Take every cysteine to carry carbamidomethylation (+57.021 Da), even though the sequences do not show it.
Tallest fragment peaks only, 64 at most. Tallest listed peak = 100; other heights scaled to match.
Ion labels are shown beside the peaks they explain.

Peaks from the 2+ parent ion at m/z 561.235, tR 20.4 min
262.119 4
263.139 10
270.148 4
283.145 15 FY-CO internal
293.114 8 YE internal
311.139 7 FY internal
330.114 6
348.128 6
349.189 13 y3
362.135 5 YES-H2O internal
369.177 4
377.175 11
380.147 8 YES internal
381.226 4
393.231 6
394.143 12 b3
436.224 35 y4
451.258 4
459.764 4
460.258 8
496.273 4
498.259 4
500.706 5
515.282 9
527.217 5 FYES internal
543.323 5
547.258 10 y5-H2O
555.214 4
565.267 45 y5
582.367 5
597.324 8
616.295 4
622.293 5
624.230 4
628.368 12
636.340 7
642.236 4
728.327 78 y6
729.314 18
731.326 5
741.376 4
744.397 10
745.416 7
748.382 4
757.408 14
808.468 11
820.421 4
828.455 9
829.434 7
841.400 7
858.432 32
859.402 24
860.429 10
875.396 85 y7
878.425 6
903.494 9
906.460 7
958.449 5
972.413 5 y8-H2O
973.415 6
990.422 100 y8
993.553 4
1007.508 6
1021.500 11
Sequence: MDFYESMAK
How sure: 99%
PTMs: none
Chemical formula: C49H72N10O16S2
Theoretical neutral mass: 1120.4569 Da
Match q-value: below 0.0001
Species: Myxococcus xanthus

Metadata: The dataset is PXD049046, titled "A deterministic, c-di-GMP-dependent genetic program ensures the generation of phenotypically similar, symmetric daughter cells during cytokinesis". The sample was taken from Myxococcus xanthus. Cells with biotin 100 µM and cephalexin 35 µg/ml for 4 h; RIPA lysis, streptavidin bead enrichment, on-bead trypsin digest, C18 desalting; nanoLC C18 40 min gradient, Orbitrap Exploris 480, data-dependent acquisition. Conditions of this sample: material: cells; treatment: biotin 100 µM and cephalexin 35 µg/ml; time: 4 h; medium: 1% CTT liquid medium; extract: streptavidin enrichment of biotinylated proteins, on-bead tryptic digest. The protease here was trypsin. Instrument: Orbitrap Exploris 480 (fragmentation by HCD).